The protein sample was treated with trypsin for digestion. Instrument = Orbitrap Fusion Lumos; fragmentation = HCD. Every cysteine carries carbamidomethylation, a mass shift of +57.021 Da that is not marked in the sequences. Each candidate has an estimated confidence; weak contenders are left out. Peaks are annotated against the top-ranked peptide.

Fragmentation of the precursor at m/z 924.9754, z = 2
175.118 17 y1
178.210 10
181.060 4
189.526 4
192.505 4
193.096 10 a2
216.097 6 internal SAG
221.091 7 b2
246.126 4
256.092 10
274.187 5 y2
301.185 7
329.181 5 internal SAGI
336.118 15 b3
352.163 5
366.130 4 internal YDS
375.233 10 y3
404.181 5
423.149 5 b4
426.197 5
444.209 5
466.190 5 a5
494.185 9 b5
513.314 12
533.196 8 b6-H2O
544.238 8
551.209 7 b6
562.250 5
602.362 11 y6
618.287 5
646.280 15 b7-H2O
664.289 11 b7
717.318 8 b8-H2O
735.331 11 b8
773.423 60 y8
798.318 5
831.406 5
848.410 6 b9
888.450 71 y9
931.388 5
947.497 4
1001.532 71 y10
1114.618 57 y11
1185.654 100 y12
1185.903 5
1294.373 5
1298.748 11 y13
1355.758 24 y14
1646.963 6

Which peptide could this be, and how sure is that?
GYDSAGIALIDGNGGLTVR
Conf.: confident